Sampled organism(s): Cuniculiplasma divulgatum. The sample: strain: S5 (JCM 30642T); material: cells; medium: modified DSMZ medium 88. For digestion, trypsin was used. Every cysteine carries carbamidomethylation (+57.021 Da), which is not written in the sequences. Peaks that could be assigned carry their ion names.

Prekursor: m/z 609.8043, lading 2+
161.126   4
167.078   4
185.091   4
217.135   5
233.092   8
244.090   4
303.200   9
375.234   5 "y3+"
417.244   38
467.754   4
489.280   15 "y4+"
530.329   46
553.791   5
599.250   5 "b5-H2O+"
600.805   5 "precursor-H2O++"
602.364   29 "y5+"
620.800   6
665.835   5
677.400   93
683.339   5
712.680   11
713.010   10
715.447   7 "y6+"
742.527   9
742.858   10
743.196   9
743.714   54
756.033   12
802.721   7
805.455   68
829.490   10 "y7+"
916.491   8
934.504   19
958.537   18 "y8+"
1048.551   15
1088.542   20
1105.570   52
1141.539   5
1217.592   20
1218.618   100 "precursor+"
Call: EMENLLNSIR [very likely, 90%]
Modifications: none
Formula: C50H87N15O18S
Theoretical neutral mass: 1217.6074 Da
Precursor mass error: -11.0 ppm
Matched intensity: 25%
Backbone bonds with an ion: 6 of 9
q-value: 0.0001
Observed mass: 1217.594 Da
Order not fixed by the main ion series: E1-M2, S8-R10